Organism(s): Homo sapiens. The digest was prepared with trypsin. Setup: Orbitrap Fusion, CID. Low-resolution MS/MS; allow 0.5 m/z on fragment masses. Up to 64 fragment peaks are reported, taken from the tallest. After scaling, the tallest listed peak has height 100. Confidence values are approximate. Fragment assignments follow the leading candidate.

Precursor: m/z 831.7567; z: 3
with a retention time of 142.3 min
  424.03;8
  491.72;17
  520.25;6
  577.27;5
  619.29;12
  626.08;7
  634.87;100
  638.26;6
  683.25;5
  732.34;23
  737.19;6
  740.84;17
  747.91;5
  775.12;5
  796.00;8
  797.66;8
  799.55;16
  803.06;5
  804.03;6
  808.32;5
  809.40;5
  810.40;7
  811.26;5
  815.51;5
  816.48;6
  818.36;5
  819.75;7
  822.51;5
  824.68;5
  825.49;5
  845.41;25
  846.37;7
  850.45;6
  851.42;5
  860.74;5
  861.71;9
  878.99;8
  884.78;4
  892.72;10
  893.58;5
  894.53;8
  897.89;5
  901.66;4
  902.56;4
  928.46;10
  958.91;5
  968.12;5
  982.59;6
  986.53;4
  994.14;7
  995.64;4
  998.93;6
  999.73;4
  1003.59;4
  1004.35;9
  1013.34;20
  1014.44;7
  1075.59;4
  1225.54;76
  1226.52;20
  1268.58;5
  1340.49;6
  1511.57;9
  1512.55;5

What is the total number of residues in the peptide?
19 residues in total.

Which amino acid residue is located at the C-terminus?
Arginine (R)

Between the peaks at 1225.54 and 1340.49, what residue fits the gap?
They sit 114.95 apart, and that matches aspartate (D) (residue mass 115.03).

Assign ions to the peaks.
| m/z | ion |
|---|---|
| 491.72 | b6 2+ |
| 520.25 | b7 2+ |
| 577.27 | b8 2+ |
| 619.29 | b3 |
| 634.87 | b9 2+ |
| 638.26 | y5 |
| 683.25 | b10 2+ |
| 732.34 | b4 |
| 740.84 | b11 2+ |
| 822.51 | b12 2+ |
| 845.41 | b5 |
| 846.37 | b5 13C |
| 850.45 | y7 |
| 878.99 | b13 2+ |
| 928.46 | b14 2+ |
| 982.59 | b6 |
| 994.14 | b15 2+ |
| 1013.34 | y8 |
| 1014.44 | y8 13C |
| 1075.59 | y18 2+ |
| 1225.54 | y10 |
| 1226.52 | y10 13C |
| 1268.58 | b9 |
| 1340.49 | y11 |
| 1511.57 | y13 |
| 1512.55 | y13 13C |

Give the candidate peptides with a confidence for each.
[TMT6plex]-NFQIIHGNDPDYIVMQFGR (0.99)

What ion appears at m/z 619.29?
That's b3 at m/z 619.29, in other words the first 3 residues (NFQ), charge 1+.

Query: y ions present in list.
y5, y7, y8, y10, y11, y13 and y18.

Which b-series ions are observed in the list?
b3, b4, b5, b6, b7, b8, b9, b10, b11, b12, b13, b14 and b15.